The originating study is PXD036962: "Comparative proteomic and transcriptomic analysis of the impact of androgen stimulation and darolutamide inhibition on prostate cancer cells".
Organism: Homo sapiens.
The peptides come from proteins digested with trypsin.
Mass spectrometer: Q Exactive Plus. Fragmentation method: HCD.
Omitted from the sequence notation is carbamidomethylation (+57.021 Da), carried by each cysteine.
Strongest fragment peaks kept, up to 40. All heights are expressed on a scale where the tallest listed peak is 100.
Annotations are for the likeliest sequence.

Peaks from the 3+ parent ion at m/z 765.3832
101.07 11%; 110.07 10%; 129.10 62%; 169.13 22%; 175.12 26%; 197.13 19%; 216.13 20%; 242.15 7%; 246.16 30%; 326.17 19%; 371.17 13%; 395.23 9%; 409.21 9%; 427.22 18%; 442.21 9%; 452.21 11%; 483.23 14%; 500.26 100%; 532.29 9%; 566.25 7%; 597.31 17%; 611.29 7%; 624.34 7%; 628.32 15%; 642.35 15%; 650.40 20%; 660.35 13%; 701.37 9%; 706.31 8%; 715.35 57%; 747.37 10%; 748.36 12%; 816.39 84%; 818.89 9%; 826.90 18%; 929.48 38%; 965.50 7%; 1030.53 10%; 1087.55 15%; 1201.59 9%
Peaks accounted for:
175.12	y1
500.26	y4
628.32	y5
715.35	y6
816.39	y7
929.48	y8
1030.53	y9
1087.55	y10
1201.59	y11
826.90	y15^2
216.13	b2
642.35	b6
965.50	b9
483.23	y4-NH3
611.29	y5-NH3
395.23	b4-NH3
169.13	int(PV-CO)
197.13	int(PV)
326.17	int(PVE)
427.22	int(PVET)
452.21	int(PPEQ)
101.07	imm(Q)
Ranking:
- SKPVETPPEQNGTLTSQPNNR (confident)
Intensity explained: 68%
Bonds covered: 12 of 20
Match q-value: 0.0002
Source protein: Synaptosomal-associated protein 29 (SNAP29, O95721)
Protein positions: 125-145